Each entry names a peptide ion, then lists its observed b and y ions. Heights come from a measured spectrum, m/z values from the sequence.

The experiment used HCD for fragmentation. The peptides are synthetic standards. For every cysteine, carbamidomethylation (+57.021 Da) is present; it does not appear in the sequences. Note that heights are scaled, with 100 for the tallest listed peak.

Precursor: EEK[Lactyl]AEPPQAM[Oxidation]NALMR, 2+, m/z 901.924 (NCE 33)
{175.12, 18} [y1]
{259.09, 5} [b2]
{306.16, 6} [y2]
{419.24, 6} [y3]
{459.21, 31} [b3]
{524.26, 15} [y9++]
{530.25, 10} [b4]
{572.78, 74} [y10++]
{604.32, 8} [y5]
{751.36, 4} [y6]
{822.40, 9} [y7]
{950.45, 3} [y8]
{1047.51, 14} [y9]
{1144.56, 100} [y10]
{1273.60, 12} [y11]
{1344.64, 7} [y12]

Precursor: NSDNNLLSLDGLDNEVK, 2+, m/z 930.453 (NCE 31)
{147.11, 83} [y1]
{202.08, 35} [b2]
{246.18, 14} [y2]
{317.11, 28} [b3]
{431.15, 29} [b4]
{489.27, 41} [y4]
{545.20, 17} [b5]
{604.29, 27} [y5]
{658.28, 10} [b6]
{771.36, 4} [b7]
{772.40, 6} [y14++]
{774.40, 77} [y7]
{889.43, 74} [y8]
{971.48, 7} [b9]
{1002.51, 48} [y9]
{1089.54, 100} [y10]
{1202.63, 59} [y11]
{1315.71, 13} [y12]
{1429.75, 4} [y13]
{1543.80, 5} [y14]

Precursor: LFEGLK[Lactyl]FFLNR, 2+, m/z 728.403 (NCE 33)
{175.12, 22} [y1]
{261.16, 38} [b2]
{289.16, 16} [y2]
{390.20, 3} [b3]
{402.25, 18} [y3]
{447.22, 7} [b4]
{448.75, 7} [y6++]
{549.31, 43} [y4]
{696.38, 85} [y5]
{896.50, 82} [y6]
{1009.58, 21} [y7]
{1066.60, 100} [y8]
{1195.65, 89} [y9]
{1342.72, 12} [y10]

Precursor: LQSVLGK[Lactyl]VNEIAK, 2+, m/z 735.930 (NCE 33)
{147.11, 13} [y1]
{218.15, 14} [y2]
{242.15, 68} [b2]
{329.18, 34} [b3]
{331.23, 7} [y3]
{428.25, 12} [b4]
{460.28, 7} [y4]
{522.31, 5} [y9++]
{541.33, 2} [b5]
{574.32, 25} [y5]
{673.39, 28} [y6]
{798.47, 2} [b7]
{873.50, 14} [y7]
{930.53, 100} [y8]
{1043.61, 73} [y9]
{1142.68, 16} [y10]
{1229.71, 82} [y11]

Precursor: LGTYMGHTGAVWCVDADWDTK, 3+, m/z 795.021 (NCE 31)
{147.11, 56} [y1]
{171.11, 28} [b2]
{248.16, 53} [y2]
{272.16, 34} [b3]
{363.19, 47} [y3]
{368.17, 7} [y6++]
{435.22, 24} [b4]
{549.27, 48} [y4]
{555.23, 31} [y9++]
{566.26, 88} [b5]
{637.80, 9} [b12++]
{664.29, 38} [y5]
{735.33, 65} [y6]
{760.34, 22} [b7]
{767.35, 9} [b14++]
{812.36, 2} [y14++]
{850.36, 84} [y7]
{860.38, 14} [b16++]
{861.39, 36} [b8]
{880.89, 18} [y15++]
{909.40, 5} [y16++]
{918.41, 15} [b9]
{949.43, 80} [y8]
{974.92, 15} [y17++]
{989.45, 88} [b10]
{1088.52, 100} [b11]
{1106.97, 2} [y19++]
{1109.46, 77} [y9]
{1135.49, 14} [y20++]
{1274.60, 23} [b12]
{1295.54, 30} [y10]
{1434.63, 4} [b13]
{1522.66, 9} [y13]

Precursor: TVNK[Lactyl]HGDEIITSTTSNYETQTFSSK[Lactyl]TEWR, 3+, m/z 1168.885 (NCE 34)
{175.12, 53} [y1]
{201.12, 15} [b2]
{361.20, 72} [y2]
{490.24, 13} [y3]
{591.29, 48} [y4]
{652.34, 13} [b5]
{791.40, 22} [y5]
{824.39, 22} [b7]
{878.44, 42} [y6]
{953.43, 54} [b8]
{965.47, 100} [y7]
{1066.52, 67} [b9]
{1112.54, 99} [y8]
{1179.60, 70} [b10]
{1213.58, 85} [y9]
{1280.65, 20} [b11]
{1341.64, 40} [y10]
{1442.69, 58} [y11]
{1571.73, 52} [y12]
{1572.73, 19} [b27++]
{1734.80, 21} [y13]